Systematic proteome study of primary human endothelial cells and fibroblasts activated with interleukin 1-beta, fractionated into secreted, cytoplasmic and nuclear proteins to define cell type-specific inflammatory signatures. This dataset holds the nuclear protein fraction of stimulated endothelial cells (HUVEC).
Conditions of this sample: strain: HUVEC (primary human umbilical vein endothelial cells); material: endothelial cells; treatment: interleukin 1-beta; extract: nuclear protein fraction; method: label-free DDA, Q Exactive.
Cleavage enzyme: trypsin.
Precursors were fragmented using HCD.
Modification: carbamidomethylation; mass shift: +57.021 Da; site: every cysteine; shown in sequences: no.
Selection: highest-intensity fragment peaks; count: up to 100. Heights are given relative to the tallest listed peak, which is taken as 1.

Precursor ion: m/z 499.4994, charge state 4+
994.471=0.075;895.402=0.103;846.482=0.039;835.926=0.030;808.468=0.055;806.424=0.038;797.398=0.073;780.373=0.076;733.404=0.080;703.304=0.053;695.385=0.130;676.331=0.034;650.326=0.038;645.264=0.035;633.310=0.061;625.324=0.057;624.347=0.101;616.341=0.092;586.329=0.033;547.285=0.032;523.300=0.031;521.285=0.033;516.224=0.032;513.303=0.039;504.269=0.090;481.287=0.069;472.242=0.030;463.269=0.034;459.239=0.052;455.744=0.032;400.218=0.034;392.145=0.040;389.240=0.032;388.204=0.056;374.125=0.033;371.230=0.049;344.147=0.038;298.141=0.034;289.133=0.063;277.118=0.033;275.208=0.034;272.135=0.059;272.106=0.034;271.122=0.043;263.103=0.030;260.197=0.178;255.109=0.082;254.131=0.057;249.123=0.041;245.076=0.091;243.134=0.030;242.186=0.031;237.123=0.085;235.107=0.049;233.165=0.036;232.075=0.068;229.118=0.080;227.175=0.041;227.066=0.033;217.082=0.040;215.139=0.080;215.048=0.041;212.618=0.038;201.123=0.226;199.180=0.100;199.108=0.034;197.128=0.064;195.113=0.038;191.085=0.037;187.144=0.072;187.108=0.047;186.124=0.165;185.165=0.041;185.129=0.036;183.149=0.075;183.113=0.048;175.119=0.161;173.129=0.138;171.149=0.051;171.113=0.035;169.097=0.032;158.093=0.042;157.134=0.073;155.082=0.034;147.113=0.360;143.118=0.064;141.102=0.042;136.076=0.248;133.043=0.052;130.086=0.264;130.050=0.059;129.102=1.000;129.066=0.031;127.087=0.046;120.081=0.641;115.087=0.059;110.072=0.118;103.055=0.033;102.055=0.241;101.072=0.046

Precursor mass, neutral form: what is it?
1993.968 Da, from (m/z − 1.00728) × 4.

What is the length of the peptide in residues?
Residue count: 17.

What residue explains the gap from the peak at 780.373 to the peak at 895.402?
Between the peaks lies a gap of 115.029, matching aspartate (D), for which the residue mass is 115.027.

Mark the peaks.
[(147.113, "y1"), (260.197, "y2"), (389.240, "y3"), (504.269, "y4"), (633.310, "y5"), (780.373, "y6"), (895.402, "y7"), (994.471, "y8"), (232.075, "b2"), (459.239, "b4"), (703.304, "b6"), (129.102, "y1-H2O"), (130.086, "y1-NH3"), (242.186, "y2-H2O"), (371.230, "y3-H2O"), (344.147, "int. VED"), (388.204, "int. CKV"), (392.145, "int. DFE"), (400.218, "int. GKVD"), (472.242, "int. KVED"), (102.055, "immonium E"), (120.081, "immonium F"), (133.043, "immonium C(cam)")]

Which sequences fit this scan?
ACKVEDLGKVDFEDEIK, high

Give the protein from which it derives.
WD repeat-containing protein 48 (WDR48, Q8TAF3), residues 392 to 408.

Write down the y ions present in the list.
y1, y2, y3, y4, y5, y6, y7 and y8.

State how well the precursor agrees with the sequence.
By calculation the m/z is 499.4989, which means an error of +0.9 ppm.

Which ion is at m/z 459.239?
The ion b4 accounts for m/z 459.239: the first 4 residues (ACKV), charge 1+.